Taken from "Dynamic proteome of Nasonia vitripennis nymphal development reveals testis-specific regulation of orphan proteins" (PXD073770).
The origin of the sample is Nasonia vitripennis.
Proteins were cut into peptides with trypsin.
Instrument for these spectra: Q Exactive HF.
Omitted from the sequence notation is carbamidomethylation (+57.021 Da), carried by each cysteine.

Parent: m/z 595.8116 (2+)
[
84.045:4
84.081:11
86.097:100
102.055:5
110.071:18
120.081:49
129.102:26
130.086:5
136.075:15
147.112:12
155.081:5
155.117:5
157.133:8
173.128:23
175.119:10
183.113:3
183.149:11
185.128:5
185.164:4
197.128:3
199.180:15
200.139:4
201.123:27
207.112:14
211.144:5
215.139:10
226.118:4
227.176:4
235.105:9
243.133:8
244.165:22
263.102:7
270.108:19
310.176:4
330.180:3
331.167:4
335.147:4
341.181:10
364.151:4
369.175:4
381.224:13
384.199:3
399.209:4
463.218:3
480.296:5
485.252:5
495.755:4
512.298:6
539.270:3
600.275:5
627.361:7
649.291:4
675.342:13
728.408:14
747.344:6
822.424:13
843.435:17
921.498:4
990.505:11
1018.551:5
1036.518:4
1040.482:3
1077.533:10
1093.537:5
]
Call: LSFDTFVHPK (0.99)
Mods: none | Molecular formula: C57H83N13O15 | Error: -3.8 ppm | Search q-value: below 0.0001 | Order taken from the database: none
Peaks accounted for:
  84.081 immonium K-NH3
  86.097 immonium L/I
  110.071 immonium H
  120.081 immonium F
  129.102 y1-H2O
  130.086 y1-NH3
  147.112 y1
  173.128 a2
  183.113 b2-H2O
  201.123 b2
  207.112 internal-SF-CO
  235.105 internal-SF
  244.165 y2
  263.102 internal-FD
  330.180 b3-H2O
  364.151 internal-FDT
  381.224 y3
  463.218 b4
  480.296 y4
  485.252 internal-TFVH
  495.755 y8(2+)
  539.270 y9(2+)
  627.361 y5
  728.408 y6
  843.435 y7
  990.505 y8
  1077.533 y9